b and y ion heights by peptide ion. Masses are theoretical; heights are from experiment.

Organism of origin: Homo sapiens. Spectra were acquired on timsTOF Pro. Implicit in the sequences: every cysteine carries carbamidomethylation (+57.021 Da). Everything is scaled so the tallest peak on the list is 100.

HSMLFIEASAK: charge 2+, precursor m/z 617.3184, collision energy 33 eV
[
* 376.219 -> 72.8 = y4
* 469.223 -> 78.7 = b4
* 505.262 -> 68.4 = y5
* 616.291 -> 64.7 = b5
* 618.346 -> 49.3 = y6
* 729.375 -> 100.0 = b6
* 765.414 -> 22.1 = y7
* 858.418 -> 48.5 = b7
* 878.498 -> 49.3 = y8
* 929.455 -> 37.5 = b8
* 1009.539 -> 54.4 = y9
* 1016.487 -> 14.7 = b9
* 1096.571 -> 38.2 = y10
]

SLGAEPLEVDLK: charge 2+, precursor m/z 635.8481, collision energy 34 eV
[
* 201.123 -> 11.3 = b2
* 258.145 -> 6.5 = b3
* 260.197 -> 18.0 = y2
* 329.182 -> 32.4 = b4
* 375.224 -> 18.5 = y3
* 458.225 -> 1.2 = b5
* 474.292 -> 19.8 = y4
* 555.277 -> 22.1 = b6
* 603.335 -> 11.4 = y5
* 668.361 -> 12.2 = b7
* 716.419 -> 17.4 = y6
* 797.404 -> 9.8 = b8
* 813.472 -> 100.0 = y7
* 942.514 -> 20.1 = y8
* 1011.499 -> 11.4 = b10
* 1013.551 -> 10.5 = y9
* 1070.573 -> 25.1 = y10
]

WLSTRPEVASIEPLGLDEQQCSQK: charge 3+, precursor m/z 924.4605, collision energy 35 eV
[
* 300.171 -> 34.0 = b2
* 522.234 -> 63.3 = y4
* 596.767 -> 100.0 = y10 2+
* 644.352 -> 59.2 = b5
* 685.359 -> 83.7 = b12 2+
* 701.835 -> 76.9 = y12 2+
* 741.404 -> 48.3 = b6
* 766.357 -> 55.8 = y13 2+
* 818.938 -> 49.7 = b15 2+
* 870.447 -> 30.6 = b7
* 875.480 -> 79.6 = b16 2+
* 907.394 -> 64.6 = y7
* 969.515 -> 43.5 = b8
* 1022.421 -> 21.8 = y8
* 1040.552 -> 54.4 = b9
* 1061.544 -> 38.8 = b19 2+
* 1125.574 -> 59.9 = b20 2+
* 1135.505 -> 31.3 = y9
* 1369.711 -> 6.8 = b12
* 1402.663 -> 48.3 = y12
* 1531.706 -> 33.3 = y13
]

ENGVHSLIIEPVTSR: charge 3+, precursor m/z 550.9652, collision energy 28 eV
[
* 363.199 -> 79.3 = y3
* 369.182 -> 67.6 = b7 2+
* 462.267 -> 34.1 = y4
* 537.242 -> 35.2 = b5
* 559.320 -> 100.0 = y5
* 595.314 -> 49.7 = b11 2+
* 688.362 -> 36.3 = y6
* 737.358 -> 35.7 = b7
* 801.446 -> 27.9 = y7
* 850.442 -> 57.0 = b8
* 914.531 -> 31.3 = y8
* 963.526 -> 34.6 = b9
* 1027.615 -> 36.3 = y9
* 1092.568 -> 30.7 = b10
]

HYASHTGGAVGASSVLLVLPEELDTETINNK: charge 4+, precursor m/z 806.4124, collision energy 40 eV
[
* 441.696 -> 53.4 = b9 2+
* 488.283 -> 56.0 = y4
* 555.260 -> 57.5 = b12 2+
* 589.330 -> 66.3 = y5
* 598.776 -> 73.6 = b13 2+
* 642.292 -> 42.0 = b14 2+
* 691.826 -> 40.4 = b15 2+
* 701.838 -> 64.3 = y12 2+
* 718.373 -> 9.3 = y6
* 748.368 -> 54.4 = b16 2+
* 758.380 -> 64.7 = y13 2+
* 804.910 -> 100.0 = b17 2+
* 819.421 -> 24.4 = y7
* 910.986 -> 29.5 = b19 2+
* 934.448 -> 30.1 = y8
* 959.513 -> 51.8 = b20 2+
* 1047.532 -> 26.4 = y9
* 1109.512 -> 21.2 = b12
* 1283.576 -> 37.8 = b14
* 1305.617 -> 33.2 = y11
* 1402.670 -> 26.4 = y12
]

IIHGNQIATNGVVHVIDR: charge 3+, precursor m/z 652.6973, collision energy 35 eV
[
* 290.146 -> 12.7 = y2
* 320.182 -> 30.9 = y5 2+
* 364.234 -> 22.6 = b3
* 369.716 -> 39.9 = y6 2+
* 403.230 -> 47.4 = y3
* 419.251 -> 5.5 = y7 2+
* 421.256 -> 23.1 = b4
* 447.761 -> 36.4 = y8 2+
* 502.298 -> 49.6 = y4
* 504.783 -> 24.8 = y9 2+
* 535.299 -> 19.8 = b5
* 555.307 -> 24.5 = y10 2+
* 560.299 -> 57.0 = b11 2+
* 590.825 -> 56.2 = y11 2+
* 639.357 -> 100.0 = y5
* 647.367 -> 27.3 = y12 2+
* 663.357 -> 43.8 = b6
* 711.397 -> 35.3 = y13 2+
* 738.426 -> 42.1 = y6
* 776.441 -> 16.2 = b7
* 777.431 -> 25.9 = b15 2+
* 796.929 -> 36.1 = y15 2+
* 837.494 -> 15.7 = y7
* 847.478 -> 31.7 = b8
* 865.458 -> 34.7 = y16 2+
* 891.487 -> 18.7 = b17 2+
* 894.516 -> 15.4 = y8
* 922.000 -> 19.0 = y17 2+
* 1008.559 -> 14.9 = y9
* 1062.569 -> 18.7 = b10
* 1109.606 -> 25.3 = y10
* 1119.591 -> 9.4 = b11
* 1180.643 -> 19.3 = y11
* 1218.659 -> 14.1 = b12
* 1293.727 -> 19.3 = y12
* 1317.727 -> 15.1 = b13
]

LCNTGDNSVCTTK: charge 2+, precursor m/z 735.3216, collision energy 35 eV
[
* 274.122 -> 96.5 = b2
* 349.208 -> 100.0 = y3
* 388.165 -> 14.7 = b3
* 509.239 -> 62.9 = y4
* 608.307 -> 77.6 = y5
* 661.261 -> 28.2 = b6
* 695.339 -> 37.1 = y6
* 809.382 -> 55.9 = y7
* 862.336 -> 54.7 = b8
* 924.409 -> 35.9 = y8
* 961.404 -> 30.6 = b9
* 981.431 -> 71.8 = y9
* 1082.478 -> 48.8 = y10
* 1196.521 -> 25.3 = y11
]

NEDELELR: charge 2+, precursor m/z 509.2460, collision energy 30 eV
[
* 288.203 -> 31.7 = y2
* 359.120 -> 44.1 = b3
* 417.246 -> 40.3 = y3
* 530.330 -> 65.6 = y4
* 659.372 -> 57.0 = y5
* 774.399 -> 100.0 = y6
* 903.442 -> 67.7 = y7
]

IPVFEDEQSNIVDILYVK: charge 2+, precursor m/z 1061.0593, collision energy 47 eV
[
* 409.245 -> 7.3 = y3
* 522.329 -> 68.3 = y4
* 586.324 -> 55.3 = b5
* 635.413 -> 100.0 = y5
* 750.440 -> 78.9 = y6
* 830.393 -> 26.0 = b7
* 849.508 -> 70.8 = y7
* 958.452 -> 89.5 = b8
* 1076.635 -> 35.0 = y9
* 1272.611 -> 18.7 = b11
* 1291.726 -> 48.0 = y11
]